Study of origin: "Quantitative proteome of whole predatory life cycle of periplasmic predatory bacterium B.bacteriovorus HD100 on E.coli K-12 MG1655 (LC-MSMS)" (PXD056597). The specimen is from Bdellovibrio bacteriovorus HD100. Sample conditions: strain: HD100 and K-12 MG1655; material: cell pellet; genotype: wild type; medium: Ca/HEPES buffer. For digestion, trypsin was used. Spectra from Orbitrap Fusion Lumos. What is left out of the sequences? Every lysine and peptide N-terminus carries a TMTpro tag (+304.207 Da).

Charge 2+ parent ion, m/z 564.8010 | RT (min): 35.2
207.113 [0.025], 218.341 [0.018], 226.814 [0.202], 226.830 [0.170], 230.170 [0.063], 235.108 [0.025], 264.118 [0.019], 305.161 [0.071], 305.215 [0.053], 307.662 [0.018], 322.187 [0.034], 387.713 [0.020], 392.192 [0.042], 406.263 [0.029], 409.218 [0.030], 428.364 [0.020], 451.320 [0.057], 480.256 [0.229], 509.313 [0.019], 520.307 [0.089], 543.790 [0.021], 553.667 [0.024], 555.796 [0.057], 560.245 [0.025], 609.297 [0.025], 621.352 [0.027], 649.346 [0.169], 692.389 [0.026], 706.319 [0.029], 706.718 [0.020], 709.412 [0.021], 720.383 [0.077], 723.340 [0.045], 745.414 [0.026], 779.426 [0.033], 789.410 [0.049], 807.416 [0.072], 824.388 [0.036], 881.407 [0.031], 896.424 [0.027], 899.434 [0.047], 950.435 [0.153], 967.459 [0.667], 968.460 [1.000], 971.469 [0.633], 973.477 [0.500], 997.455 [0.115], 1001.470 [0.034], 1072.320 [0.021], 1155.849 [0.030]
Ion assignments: 322.187 = y2+ +FR | 409.218 = y3+ +S | 480.256 = y4+ +A | 609.297 = y5+ +E | 723.340 = y6+ +N | 406.263 = b1+ +T | 520.307 = b2+ +N | 649.346 = b3+ +E | 720.383 = b4+ +A | 807.416 = b5+ +S | 305.161 = y2-NH3+ | 392.192 = y3-NH3+ | 706.319 = y6-NH3+ | 789.410 = b5-H2O+ | 621.352 = a3+ | 692.389 = a4+ | 779.426 = a5+ | 555.796 = precursor-H2O++ | 305.215 = cleaved tag
Best match: TNEASFR
Chance of being right: 0.99
PTMs: only the fixed ones
Calculated mass: 1127.5896 Da
Precursor error: -1.9 ppm
Matched intensity: 22%
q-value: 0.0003
From protein: Magnesium and cobalt transport protein (corA, Q6MP36)
Species: Bdellovibrio bacteriovorus
Measured neutral mass: 1127.587 Da